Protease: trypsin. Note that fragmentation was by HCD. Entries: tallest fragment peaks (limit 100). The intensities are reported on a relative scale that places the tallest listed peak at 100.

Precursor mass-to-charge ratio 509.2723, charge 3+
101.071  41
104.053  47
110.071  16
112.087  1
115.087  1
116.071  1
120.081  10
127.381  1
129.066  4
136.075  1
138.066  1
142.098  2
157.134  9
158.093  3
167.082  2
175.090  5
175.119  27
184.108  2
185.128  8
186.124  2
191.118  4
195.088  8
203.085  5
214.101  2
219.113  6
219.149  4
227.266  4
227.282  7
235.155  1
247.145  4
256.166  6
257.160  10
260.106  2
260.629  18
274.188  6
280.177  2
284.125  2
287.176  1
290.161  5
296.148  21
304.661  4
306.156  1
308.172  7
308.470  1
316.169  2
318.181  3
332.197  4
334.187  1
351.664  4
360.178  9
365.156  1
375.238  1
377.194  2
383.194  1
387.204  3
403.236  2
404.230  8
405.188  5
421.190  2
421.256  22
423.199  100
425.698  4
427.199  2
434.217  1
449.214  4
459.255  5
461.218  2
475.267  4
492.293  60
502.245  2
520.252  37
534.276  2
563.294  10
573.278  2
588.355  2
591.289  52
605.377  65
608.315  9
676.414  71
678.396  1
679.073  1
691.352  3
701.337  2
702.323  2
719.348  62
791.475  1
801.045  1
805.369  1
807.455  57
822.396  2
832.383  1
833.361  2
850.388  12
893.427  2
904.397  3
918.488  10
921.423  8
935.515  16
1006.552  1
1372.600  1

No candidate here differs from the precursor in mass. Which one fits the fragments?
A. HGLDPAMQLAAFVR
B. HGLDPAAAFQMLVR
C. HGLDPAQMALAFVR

HGLDPAQMALAFVR, candidate C. The matched b and y ions number 16 for A, 11 for B and 23 for C.

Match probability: 99%
Identified fragments: 101.071 -> imm Q | 104.053 -> imm M | 110.071 -> imm H | 112.087 -> imm R-NH3 | 120.081 -> imm F | 157.134 -> internal-AL-CO | 158.093 -> y1-NH3 | 175.090 -> internal-MA-CO | 175.119 -> y1 | 185.128 -> internal-AL | 191.118 -> internal-AF-CO | 195.088 -> b2 | 203.085 -> internal-MA | 219.113 -> internal-AF | 219.149 -> internal-FV-CO | 247.145 -> internal-FV | 256.166 -> internal-ALA | 257.160 -> y2-NH3 | 260.106 -> internal-QM | 260.629 -> b5^2 | 274.188 -> y2 | 280.177 -> a3 | 284.125 -> internal-DPA | 290.161 -> b3-H2O | 296.148 -> b6^2 | 308.172 -> b3 | 316.169 -> internal-MAL | 318.181 -> internal-AFV | 332.197 -> internal-LAF | 351.664 -> b7-NH3^2 | 360.178 -> b7^2 | 383.194 -> internal-GLDP | 387.204 -> internal-MALA | 403.236 -> internal-ALAF | 404.230 -> y7^2 | 405.188 -> b4-H2O | 421.256 -> y3 | 423.199 -> b4 | 425.698 -> b8^2 | 461.218 -> b9^2 | 475.267 -> y4-NH3 | 492.293 -> y4 | 502.245 -> b5-H2O | 520.252 -> b5 | 563.294 -> a6 | 573.278 -> b6-H2O | 588.355 -> y5-NH3 | 591.289 -> b6 | 605.377 -> y5 | 676.414 -> y6 | 691.352 -> a7 | 701.337 -> b7-H2O | 702.323 -> b7-NH3 | 719.348 -> b7 | 807.455 -> y7 | 822.396 -> a8 | 832.383 -> b8-H2O | 833.361 -> b8-NH3 | 850.388 -> b8 | 893.427 -> a9 | 904.397 -> b9-NH3 | 918.488 -> y8-NH3 | 921.423 -> b9 | 935.515 -> y8 | 1006.552 -> y9